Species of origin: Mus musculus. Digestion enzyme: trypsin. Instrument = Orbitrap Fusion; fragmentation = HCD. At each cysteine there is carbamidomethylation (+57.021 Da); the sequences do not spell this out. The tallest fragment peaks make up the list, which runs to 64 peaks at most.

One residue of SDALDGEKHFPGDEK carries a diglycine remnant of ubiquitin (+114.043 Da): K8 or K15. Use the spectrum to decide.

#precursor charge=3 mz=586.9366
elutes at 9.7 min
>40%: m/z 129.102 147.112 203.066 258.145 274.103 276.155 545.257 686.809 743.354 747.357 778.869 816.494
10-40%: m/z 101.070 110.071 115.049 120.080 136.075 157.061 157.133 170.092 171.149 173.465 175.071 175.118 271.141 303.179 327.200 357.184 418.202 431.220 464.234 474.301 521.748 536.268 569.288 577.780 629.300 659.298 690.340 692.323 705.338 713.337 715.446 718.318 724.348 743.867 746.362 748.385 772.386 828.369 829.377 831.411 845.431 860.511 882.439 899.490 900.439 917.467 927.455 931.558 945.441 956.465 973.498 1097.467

Putting the modification on K8 matches y1 at 147.112, y2 at 276.155 and y5 at 545.257; putting it on K15 does not. It is on K8, making the peptide SDALDGEK[GG]HFPGDEK.

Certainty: 0.99
Matched peaks: 147.112 (y1), 276.155 (y2), 545.257 (y5), 692.323 (y6), 829.377 (y7), 536.268 (y8^2+), 629.300 (y10^2+), 686.809 (y11^2+), 743.354 (y12^2+), 778.869 (y13^2+), 203.066 (b2), 274.103 (b3), 129.102 (y1-H2O), 258.145 (y2-H2O), 175.071 (a2), 110.071 (immonium H), 120.080 (immonium F)